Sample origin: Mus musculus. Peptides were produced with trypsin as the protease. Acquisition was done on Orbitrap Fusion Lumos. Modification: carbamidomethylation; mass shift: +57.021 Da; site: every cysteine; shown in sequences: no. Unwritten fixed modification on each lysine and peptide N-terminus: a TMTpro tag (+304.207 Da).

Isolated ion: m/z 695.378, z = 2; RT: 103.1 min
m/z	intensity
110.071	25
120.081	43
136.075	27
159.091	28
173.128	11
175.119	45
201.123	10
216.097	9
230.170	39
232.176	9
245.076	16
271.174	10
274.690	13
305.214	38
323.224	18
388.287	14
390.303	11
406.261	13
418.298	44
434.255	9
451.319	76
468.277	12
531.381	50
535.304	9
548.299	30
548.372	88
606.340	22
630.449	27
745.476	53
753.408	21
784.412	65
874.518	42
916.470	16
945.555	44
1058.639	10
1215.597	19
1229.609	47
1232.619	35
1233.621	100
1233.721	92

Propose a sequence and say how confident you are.
SVDFYWLR
Confidence: very strong, 98%

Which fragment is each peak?
imm. F = 120.081, imm. Y = 136.075, imm. W = 159.091, y1 = 175.119, y2-NH3 = 271.174, tag ion = 305.214, b3 = 606.340, b4 = 753.408, y5 = 784.412, b5 = 916.470

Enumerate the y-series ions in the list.
y1 and y5.